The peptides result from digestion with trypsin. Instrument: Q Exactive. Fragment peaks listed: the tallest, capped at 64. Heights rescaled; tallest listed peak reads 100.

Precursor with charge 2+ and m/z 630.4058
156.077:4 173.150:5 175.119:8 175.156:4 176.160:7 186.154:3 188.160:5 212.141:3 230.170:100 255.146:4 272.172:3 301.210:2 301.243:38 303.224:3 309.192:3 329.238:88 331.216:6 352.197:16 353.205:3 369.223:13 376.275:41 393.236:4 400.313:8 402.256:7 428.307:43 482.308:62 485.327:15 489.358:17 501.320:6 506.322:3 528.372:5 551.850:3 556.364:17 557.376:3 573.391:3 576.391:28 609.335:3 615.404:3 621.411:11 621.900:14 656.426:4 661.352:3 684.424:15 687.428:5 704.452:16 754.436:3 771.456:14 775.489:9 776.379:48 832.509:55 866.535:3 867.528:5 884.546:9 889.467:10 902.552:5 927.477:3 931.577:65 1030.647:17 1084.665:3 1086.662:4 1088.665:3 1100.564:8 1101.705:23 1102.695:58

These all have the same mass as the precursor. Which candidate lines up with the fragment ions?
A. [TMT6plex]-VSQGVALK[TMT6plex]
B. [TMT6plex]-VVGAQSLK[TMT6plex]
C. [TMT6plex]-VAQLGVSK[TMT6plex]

It's B: [TMT6plex]-VVGAQSLK[TMT6plex]. Matched b and y ions stand at 6 for A, 14 for B and 4 for C.

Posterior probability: 0.99
Peaks accounted for:
* 230.17 = cleaved tag
* 301.24 = a1
* 329.24 = b1
* 376.28 = y1
* 400.31 = a2
* 428.31 = b2
* 485.33 = b3
* 489.36 = y2
* 528.37 = a4
* 556.36 = b4
* 576.39 = y3
* 621.90 = prec-NH3^2
* 656.43 = a5
* 684.42 = b5
* 687.43 = y4-NH3
* 704.45 = y4
* 754.44 = b6-NH3
* 771.46 = b6
* 775.49 = y5
* 832.51 = y6
* 866.54 = b7-H2O
* 884.55 = b7
* 931.58 = y7
Likely co-fragmented peptide: [TMT6plex]-TAVC[Carbamidomethyl]DIPPR, 2+, precursor 629.34. Ions: y1 175.12, y2 272.17, y3 369.22, b2 402.26, y4 482.31, b3 501.32, b4 661.35, b5 776.38, b6 889.47, y8 927.48